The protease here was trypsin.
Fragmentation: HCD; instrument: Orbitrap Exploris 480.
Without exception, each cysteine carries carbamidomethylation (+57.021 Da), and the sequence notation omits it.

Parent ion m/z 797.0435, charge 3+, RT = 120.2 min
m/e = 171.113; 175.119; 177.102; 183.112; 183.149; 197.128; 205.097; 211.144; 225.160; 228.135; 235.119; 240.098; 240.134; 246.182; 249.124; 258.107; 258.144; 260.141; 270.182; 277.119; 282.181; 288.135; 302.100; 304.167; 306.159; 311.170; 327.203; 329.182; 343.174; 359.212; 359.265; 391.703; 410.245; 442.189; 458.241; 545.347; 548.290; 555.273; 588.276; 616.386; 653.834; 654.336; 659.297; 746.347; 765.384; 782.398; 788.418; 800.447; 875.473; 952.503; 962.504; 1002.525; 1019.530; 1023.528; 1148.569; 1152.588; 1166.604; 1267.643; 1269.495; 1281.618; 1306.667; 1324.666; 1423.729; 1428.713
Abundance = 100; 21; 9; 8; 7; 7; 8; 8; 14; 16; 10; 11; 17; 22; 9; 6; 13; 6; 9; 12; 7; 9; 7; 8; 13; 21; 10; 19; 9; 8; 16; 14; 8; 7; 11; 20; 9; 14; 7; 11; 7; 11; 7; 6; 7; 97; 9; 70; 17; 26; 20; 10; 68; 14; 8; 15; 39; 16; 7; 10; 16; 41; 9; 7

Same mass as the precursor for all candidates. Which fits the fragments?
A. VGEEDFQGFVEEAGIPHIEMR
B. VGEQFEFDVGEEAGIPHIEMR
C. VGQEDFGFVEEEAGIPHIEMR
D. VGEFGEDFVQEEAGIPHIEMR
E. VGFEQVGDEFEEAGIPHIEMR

Best fit: E
Match counts for b and y ions: 10 for A, 10 for B, 10 for C, 10 for D and 12 for E.

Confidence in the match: secure
Interpreted peaks: y1 +R (175.119), y2 +M (306.159), y4 +IE (548.290), y5++ +H (343.174), y6 +P (782.398), y6++ (391.703), y8 +GI (952.503), y9 +A (1023.528), y10 +E (1152.588), y11 +E (1281.618), y12 +F (1428.713), b3 +VGF (304.167), y6-NH3 (765.384), internal EAG-H2O (240.098), internal EAG (258.107), internal GDE (302.100)